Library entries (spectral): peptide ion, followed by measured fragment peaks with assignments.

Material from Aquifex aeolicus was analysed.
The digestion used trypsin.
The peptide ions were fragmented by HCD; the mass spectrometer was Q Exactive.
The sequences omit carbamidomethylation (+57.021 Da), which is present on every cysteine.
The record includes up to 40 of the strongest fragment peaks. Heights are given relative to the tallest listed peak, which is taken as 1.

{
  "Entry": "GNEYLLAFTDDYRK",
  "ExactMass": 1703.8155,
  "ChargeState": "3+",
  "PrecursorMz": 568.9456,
  "mass_to_charge": [155.045, 159.076, 172.071, 187.071, 187.108, 187.144, 193.082, 199.180, 201.123, 215.139, 227.175, 229.118, 249.159, 277.154, 284.088, 293.113, 302.096, 401.146, 419.155, 466.280, 472.729, 508.246, 564.789, 621.332, 681.420, 682.417, 696.334, 735.483, 794.497, 795.496, 796.502, 797.375, 821.448, 922.477, 934.527, 943.576, 944.440, 949.581, 1015.487, 1128.562],
  "RelativeIntensity": [0.35, 0.33, 0.44, 0.35, 0.51, 0.76, 0.25, 0.50, 1.00, 0.41, 0.28, 0.47, 0.29, 0.30, 0.31, 0.22, 0.36, 0.32, 0.42, 0.39, 0.33, 0.33, 0.38, 0.20, 0.26, 0.38, 0.22, 0.34, 0.30, 0.65, 0.69, 0.57, 0.30, 0.48, 0.25, 0.39, 0.66, 0.21, 0.88, 0.31],
  "ion": ["b(2)-NH3", "", "b(2)", "", "", "", "", "", "", "", "", "", "", "", "b(3)-NH3", "", "", "", "", "y(3)", "y(7)++", "y(8)++", "y(9)++", "y(10)++", "", "", "y(5)", "", "", "", "", "y(6)", "", "", "", "", "y(7)", "", "y(8)", "y(9)"]
}
How sure: 0.99

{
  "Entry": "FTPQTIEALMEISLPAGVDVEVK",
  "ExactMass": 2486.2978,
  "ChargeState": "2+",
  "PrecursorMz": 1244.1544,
  "mass_to_charge": [155.070, 173.081, 175.118, 213.111, 213.159, 226.118, 309.155, 327.165, 350.198, 368.207, 374.206, 424.218, 473.276, 589.319, 640.329, 668.326, 670.348, 737.421, 745.408, 870.435, 888.451, 913.495, 983.528, 1001.530, 1026.583, 1113.615, 1226.696, 1261.601, 1327.697, 1350.698, 1351.700, 1355.737, 1363.710, 1486.767, 1487.791, 1599.859, 1601.824, 1670.901, 1671.897, 1799.920],
  "RelativeIntensity": [0.71, 0.10, 0.14, 0.10, 0.10, 0.21, 0.11, 0.17, 0.20, 0.24, 0.21, 0.18, 0.15, 0.16, 0.17, 0.10, 0.10, 0.10, 0.12, 0.10, 0.10, 1.00, 0.12, 0.12, 0.22, 0.46, 0.29, 0.13, 0.13, 0.10, 0.15, 0.22, 0.10, 0.35, 0.27, 0.19, 0.15, 0.11, 0.14, 0.22],
  "ion": ["", "", "", "", "", "int PQ", "int TPQ-H2O", "int TPQ", "", "", "", "", "", "y(5)", "int PQTIEA", "", "b(6)-H2O", "", "y(7)", "b(8)-H2O", "b(8)", "y(9)", "b(9)-H2O", "b(9)", "y(10)", "y(11)", "y(12)", "b(11)", "", "", "", "y(13)", "", "y(14)", "", "y(15)", "", "y(16)", "y(16) iso1", "b(17)"]
}
How sure: 0.99

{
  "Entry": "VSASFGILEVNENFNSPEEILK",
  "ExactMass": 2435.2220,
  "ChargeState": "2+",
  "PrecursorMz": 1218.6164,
  "mass_to_charge": [240.134, 260.197, 327.167, 356.146, 373.278, 375.165, 387.201, 405.214, 432.188, 474.235, 502.322, 531.255, 545.271, 549.266, 563.281, 626.335, 634.354, 644.337, 658.361, 662.349, 728.416, 815.452, 886.465, 904.477, 929.490, 1076.559, 1190.604, 1319.643, 1416.659, 1433.688, 1516.717, 1532.756, 1644.791, 1645.761, 1661.801, 1757.860, 1774.886, 1887.950, 1944.997, 1946.926],
  "RelativeIntensity": [0.11, 0.23, 0.11, 0.11, 0.13, 0.20, 0.13, 0.13, 0.31, 0.11, 0.13, 0.13, 0.33, 0.13, 0.17, 0.11, 0.17, 0.18, 0.13, 0.23, 0.82, 0.44, 0.11, 0.12, 0.34, 0.26, 0.40, 0.23, 0.14, 1.00, 0.10, 0.72, 0.17, 0.12, 0.84, 0.15, 0.97, 0.12, 0.36, 0.14],
  "ion": ["b(3)-H2O", "y(2)", "b(4)-H2O", "int PEE", "y(3)", "", "", "int SFGI", "", "b(5)-H2O", "y(4)", "b(6)-H2O", "", "b(6)", "", "", "a(7)", "b(7)-H2O", "", "b(7)", "y(6)", "y(7)", "b(9)-H2O", "b(9)", "y(8)", "y(9)", "y(10)", "y(11)", "y(12)-NH3", "y(12)", "", "y(13)", "", "", "y(14)", "y(15)-NH3", "y(15)", "y(16)", "y(17)", ""]
}
How sure: 0.99

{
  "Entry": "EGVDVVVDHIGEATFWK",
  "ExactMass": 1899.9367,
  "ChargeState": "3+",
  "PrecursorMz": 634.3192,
  "mass_to_charge": [159.092, 169.061, 171.149, 185.164, 187.071, 187.108, 199.144, 215.103, 240.134, 253.092, 268.129, 314.171, 333.192, 337.151, 352.161, 383.156, 423.238, 436.222, 451.230, 454.229, 480.260, 482.222, 544.779, 564.310, 581.306, 602.293, 620.304, 649.292, 651.827, 692.364, 701.361, 750.895, 762.378, 808.409, 838.409, 909.449, 951.493, 1088.557, 1203.579, 1302.651],
  "RelativeIntensity": [0.39, 0.23, 0.14, 0.10, 0.30, 0.25, 0.11, 0.26, 0.36, 0.15, 0.29, 0.19, 0.34, 0.17, 0.20, 1.00, 0.10, 0.09, 0.16, 0.28, 0.10, 0.16, 0.35, 0.11, 0.11, 0.29, 0.14, 0.27, 0.42, 0.09, 0.76, 0.22, 0.35, 0.39, 0.89, 0.15, 0.40, 0.16, 0.26, 0.09],
  "ion": ["W immonium", "b(2)-H2O", "int VV-CO", "", "b(2)", "int VD-CO", "int VV", "int VD", "", "int DH", "b(3)-H2O", "int VDV", "y(2)", "", "int VDH", "b(4)-H2O", "", "", "int VVDH", "", "y(3)", "b(5)-H2O", "y(9)++", "", "y(4)", "y(10)++", "", "", "y(11)++", "", "y(12)++", "y(13)++", "", "y(14)++", "y(7)", "", "y(8)", "y(9)", "y(10)", "y(11)"]
}
How sure: 0.99